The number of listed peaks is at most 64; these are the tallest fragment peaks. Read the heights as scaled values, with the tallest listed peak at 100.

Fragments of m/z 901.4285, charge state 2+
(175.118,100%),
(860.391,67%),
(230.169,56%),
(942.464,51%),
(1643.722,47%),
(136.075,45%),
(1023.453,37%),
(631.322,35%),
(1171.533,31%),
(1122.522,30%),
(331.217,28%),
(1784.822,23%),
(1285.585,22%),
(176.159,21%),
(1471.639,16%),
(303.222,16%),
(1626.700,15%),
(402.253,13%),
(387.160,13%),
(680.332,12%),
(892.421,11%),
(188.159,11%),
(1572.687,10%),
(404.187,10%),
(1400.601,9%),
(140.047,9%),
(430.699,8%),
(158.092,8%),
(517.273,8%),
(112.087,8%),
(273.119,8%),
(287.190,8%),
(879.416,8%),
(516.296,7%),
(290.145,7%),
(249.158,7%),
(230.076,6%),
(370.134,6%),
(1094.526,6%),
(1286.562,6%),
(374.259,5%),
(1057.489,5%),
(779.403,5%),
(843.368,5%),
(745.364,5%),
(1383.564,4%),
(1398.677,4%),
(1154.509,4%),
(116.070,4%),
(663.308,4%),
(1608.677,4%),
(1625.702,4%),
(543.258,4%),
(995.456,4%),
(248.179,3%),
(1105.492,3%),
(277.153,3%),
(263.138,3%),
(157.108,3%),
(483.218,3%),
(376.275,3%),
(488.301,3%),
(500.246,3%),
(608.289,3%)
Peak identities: [(175.118, "y1 +R"), (290.145, "y2 +D"), (404.187, "y3 +N"), (517.273, "y4 +I"), (680.332, "y5 +Y"), (779.403, "y6 +V"), (942.464, "y7 +Y"), (1057.489, "y8 +D"), (1171.533, "y9 +N"), (1286.562, "y10 +D"), (1400.601, "y11 +N"), (1471.639, "y12 +A"), (331.217, "b1 +[+229.1629]-T"), (402.253, "b2 +A"), (516.296, "b3 +N"), (631.322, "b4 +D"), (745.364, "b5 +N"), (860.391, "b6 +D"), (1023.453, "b7 +Y"), (1122.522, "b8 +V"), (1285.585, "b9 +Y"), (1398.677, "b10 +I"), (157.108, "y1-H2O"), (158.092, "y1-NH3"), (273.119, "y2-NH3"), (387.160, "y3-NH3"), (500.246, "y4-NH3"), (663.308, "y5-NH3"), (1154.509, "y9-NH3"), (1383.564, "y11-NH3"), (843.368, "b6-NH3"), (1105.492, "b8-NH3"), (303.222, "a1"), (374.259, "a2"), (488.301, "a3"), (995.456, "a7"), (1094.526, "a8"), (892.421, "precursor-H2O^2+"), (230.076, "internal-ND"), (249.158, "internal-YI-CO"), (263.138, "internal-YV"), (277.153, "internal-YI"), (112.087, "Imm-R-NH3"), (136.075, "Imm-Y"), (230.169, "cleaved tag")]
Matches:
1. [+229.1629]-TANDNDYVYINDR (prob. 0.99)
Formula: C74[13C]4H117N20[15N]O28
Calculated mass: 1800.8481 Da
Error: -3.2 ppm
Share of listed intensity explained: 79%
Cleavages seen: 12 of 12
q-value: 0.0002
Measured neutral mass: 1800.842 Da

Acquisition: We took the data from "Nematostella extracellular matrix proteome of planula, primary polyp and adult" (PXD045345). Organism(s): Nematostella vectensis. The sample: material: decellularized mesoglea (extracellular matrix). The peptides result from digestion with trypsin. The measurements were made on Q Exactive.